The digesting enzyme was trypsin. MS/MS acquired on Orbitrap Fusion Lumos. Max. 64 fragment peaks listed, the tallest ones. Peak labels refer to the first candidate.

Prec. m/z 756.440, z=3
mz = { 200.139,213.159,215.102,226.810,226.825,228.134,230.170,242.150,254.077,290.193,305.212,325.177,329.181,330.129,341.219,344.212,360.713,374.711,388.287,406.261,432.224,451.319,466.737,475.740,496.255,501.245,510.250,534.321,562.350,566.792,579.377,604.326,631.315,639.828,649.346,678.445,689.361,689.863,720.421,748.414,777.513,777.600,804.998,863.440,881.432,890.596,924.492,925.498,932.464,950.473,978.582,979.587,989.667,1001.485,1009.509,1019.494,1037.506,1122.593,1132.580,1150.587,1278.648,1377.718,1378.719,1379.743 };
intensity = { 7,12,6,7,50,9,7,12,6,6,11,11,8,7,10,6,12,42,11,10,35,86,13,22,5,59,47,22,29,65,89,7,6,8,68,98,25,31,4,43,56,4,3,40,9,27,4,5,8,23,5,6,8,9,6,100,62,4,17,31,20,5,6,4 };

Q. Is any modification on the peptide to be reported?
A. Yes. To report: a TMTpro tag on the N-terminus and a TMTpro tag on K15.

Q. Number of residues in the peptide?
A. Residues: 15.

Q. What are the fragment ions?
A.
* 451.319 = y1
* 579.377 = y2
* 290.193 = y2^2
* 678.445 = y3
* 777.513 = y4
* 890.596 = y5
* 989.667 = y6
* 406.261 = b1
* 534.321 = b2
* 649.346 = b3
* 748.414 = b4
* 863.440 = b5
* 950.473 = b6
* 1037.506 = b7
* 1150.587 = b8
* 1278.648 = b9
* 1377.718 = b10
* 562.350 = y2-17
* 932.464 = b6-18
* 1019.494 = b7-18
* 1132.580 = b8-18
* 720.421 = a4
* 1009.509 = a7
* 1122.593 = a8
* 200.139 = internal QV-28
* 213.159 = internal VL
* 215.102 = internal DV
* 228.134 = internal QV
* 242.150 = internal IQ
* 329.181 = internal SIQ
* 330.129 = internal DVD
* 341.219 = internal IQV
* 305.212 = intact tag
* 1378.719 = b10 13C

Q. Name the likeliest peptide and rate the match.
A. (+304.21)-TQDVDSSIQVLVVQK(+304.21)
Reliability: 99%
Lower-ranked matches: none in contention

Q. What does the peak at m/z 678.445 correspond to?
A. The identity of the m/z 678.445 peak is y3: the last 3 residues (VQK), charge 1+.

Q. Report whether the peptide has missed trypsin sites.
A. No.

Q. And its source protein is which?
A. Penicillin-binding protein 1B (mrcB, Q6MI27), residues 147 to 161.